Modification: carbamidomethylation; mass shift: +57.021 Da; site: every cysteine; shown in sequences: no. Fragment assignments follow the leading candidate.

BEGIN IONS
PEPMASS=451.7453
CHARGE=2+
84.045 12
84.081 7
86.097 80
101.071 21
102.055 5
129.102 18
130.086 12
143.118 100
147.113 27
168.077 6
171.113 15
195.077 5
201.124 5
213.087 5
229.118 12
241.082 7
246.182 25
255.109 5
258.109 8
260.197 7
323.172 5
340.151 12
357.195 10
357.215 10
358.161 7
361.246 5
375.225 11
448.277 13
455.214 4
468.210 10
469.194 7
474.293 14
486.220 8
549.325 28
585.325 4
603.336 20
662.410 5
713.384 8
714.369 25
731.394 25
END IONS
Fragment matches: {"y_1": 147.113, "y_2": 260.197, "y_3": 361.246, "y_4": 448.277, "y_5": 549.325, "y_6": 662.410, "b_2": 241.082, "b_4": 455.214, "y_1-H2O": 129.102, "y_1-NH3": 130.086, "a_1": 84.045, "a_2": 213.087, "imm. K-NH3": 84.081, "imm. L/I": 86.097, "imm. E": 102.055}
Peptide call: (pyro)-EEITSTLK - firm
Modifications: cyclisation to pyroglutamate on the N-terminus; Monoisotopic mass: 901.4757 Da; Precursor mass error: +0.4 ppm; Intensity explained: 39%; Backbone bonds with an ion: 6 of 7; Precursor neutral mass: 901.476 Da; Residues the ladder does not order: E1-E2

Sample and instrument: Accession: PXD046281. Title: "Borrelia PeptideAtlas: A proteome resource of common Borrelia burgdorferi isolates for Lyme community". Origin (species): Borreliella burgdorferi. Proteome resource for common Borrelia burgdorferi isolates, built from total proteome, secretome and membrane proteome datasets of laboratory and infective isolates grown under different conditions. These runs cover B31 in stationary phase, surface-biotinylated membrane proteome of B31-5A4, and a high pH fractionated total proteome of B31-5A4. Conditions of this sample: run type: fraction series; strain: B31-5A4; extract: total proteome, high pH reversed-phase fractionation; fraction: fraction 6.